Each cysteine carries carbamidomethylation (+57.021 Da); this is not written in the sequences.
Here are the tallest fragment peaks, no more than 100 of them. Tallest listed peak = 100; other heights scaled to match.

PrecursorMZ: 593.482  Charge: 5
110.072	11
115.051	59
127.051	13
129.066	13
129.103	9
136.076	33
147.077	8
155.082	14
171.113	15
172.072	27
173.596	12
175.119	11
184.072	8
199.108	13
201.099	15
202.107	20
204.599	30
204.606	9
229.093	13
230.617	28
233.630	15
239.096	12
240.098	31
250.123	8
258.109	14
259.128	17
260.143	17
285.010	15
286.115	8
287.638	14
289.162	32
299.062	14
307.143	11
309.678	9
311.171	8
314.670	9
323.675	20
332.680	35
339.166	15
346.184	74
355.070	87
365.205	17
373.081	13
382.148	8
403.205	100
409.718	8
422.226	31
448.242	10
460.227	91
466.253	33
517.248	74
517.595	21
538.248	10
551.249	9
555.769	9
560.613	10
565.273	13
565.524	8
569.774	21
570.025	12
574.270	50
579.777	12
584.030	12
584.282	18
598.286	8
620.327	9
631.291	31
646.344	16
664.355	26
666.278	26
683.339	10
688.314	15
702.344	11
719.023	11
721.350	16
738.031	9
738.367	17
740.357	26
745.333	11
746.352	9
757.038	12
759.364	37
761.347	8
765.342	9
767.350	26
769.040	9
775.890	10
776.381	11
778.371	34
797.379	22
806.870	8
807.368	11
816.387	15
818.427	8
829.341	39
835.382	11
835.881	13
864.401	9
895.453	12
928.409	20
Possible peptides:
#1 RAHTPTPGIYM[Oxidation]GRPTHSGGGGGGGGGGGGGGGGR [99%]
Chemical formula: C119H187N47O41S
Theoretical neutral mass: 2962.3713 Da
Matched intensity: 58%
Bond coverage: 18 of 33
Order not shown by the fragments: R1-H3, P5-T6, P7-G8, I9-H16, S17-G20
Peak annotations:
- 403.205: y(5)
- 460.227: y(6)
- 517.248: y(7)
- 346.184: y(4)
- 115.051: internal-GG
- 574.270: y(8)
- 759.364: b(24)+++
- 332.680: b(6)++
- 778.371: b(25)+++
- 136.076: Y immonium
- 466.253: b(4)
- 289.162: y(3)
- 631.291: y(9)
- 230.617: y(6)++
- 172.072: internal-GGG
- 664.355: b(6)
- 767.350: y(28)+++
- 740.357: b(23)+++
- 797.379: b(26)+++
- 202.107: y(5)++
- 323.675: b(6)-H2O++
- 365.205: b(3)
- 259.128: y(7)++
- 721.350: b(22)+++
- 646.344: b(6)-H2O
- 171.113: internal-GI
- 688.314: y(10)
- 233.630: b(4)++
- 816.387: b(27)+++
- 155.082: internal-PG
- 287.638: y(8)++
- 199.108: internal-TP
- 229.093: internal-GGGG
- 173.596: y(4)++
- 895.453: b(16)++
- 702.344: b(21)+++
- 745.333: y(11)
- 175.119: y(1)
- 110.072: H immonium
- 448.242: b(4)-H2O
- 683.339: b(20)+++
- 409.718: b(8)++
- 818.427: b(8)

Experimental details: Organism(s): Homo sapiens. Conditions of this sample: strain: HEK293; material: cells; method: SILAC labelling; fraction: 06. Protease: trypsin. Acquired with HCD fragmentation.